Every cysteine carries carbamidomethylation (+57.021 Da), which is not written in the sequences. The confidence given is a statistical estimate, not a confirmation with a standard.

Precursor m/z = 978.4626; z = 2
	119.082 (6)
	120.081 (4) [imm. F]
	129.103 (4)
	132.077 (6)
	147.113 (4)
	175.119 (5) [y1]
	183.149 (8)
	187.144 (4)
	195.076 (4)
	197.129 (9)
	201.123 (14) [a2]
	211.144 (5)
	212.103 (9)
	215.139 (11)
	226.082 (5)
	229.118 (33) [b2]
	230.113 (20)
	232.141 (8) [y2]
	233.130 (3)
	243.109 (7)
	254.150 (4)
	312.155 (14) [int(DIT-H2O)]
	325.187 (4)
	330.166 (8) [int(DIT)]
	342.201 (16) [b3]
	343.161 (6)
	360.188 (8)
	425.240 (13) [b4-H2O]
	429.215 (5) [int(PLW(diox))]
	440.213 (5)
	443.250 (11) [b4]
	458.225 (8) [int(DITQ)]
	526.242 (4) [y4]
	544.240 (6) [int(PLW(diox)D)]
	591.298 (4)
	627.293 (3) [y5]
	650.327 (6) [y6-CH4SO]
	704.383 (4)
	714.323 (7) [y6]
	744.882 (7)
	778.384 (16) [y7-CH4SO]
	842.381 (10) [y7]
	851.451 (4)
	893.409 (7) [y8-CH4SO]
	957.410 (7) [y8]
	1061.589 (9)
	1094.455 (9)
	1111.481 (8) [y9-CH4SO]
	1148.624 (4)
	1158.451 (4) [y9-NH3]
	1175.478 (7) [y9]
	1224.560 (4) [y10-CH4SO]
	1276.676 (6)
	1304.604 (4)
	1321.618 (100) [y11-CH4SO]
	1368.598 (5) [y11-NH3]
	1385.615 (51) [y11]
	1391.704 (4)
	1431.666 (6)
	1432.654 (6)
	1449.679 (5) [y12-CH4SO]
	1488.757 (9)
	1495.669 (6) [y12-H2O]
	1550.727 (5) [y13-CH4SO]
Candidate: IDITQPLW(diox)DQSTFM(ox)GR
Certainty: 90%
Lower-ranked matches: nothing close
Chemical formula: C85H130N22O29S
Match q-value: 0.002
Observed mass: 1954.911 Da

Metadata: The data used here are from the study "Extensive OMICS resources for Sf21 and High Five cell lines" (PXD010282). Species in the dataset: Spodoptera frugiperda and Trichoplusia ni. Sample details: strain: Sf21; material: cells; extract: tryptic peptides, high pH reversed-phase prefractionated; method: MaxQuant Andromeda peak list, HCD FTMS. The digestion used trypsin. Multiply charged fragments may be listed at their singly charged m/z, since the data were charge-deconvoluted.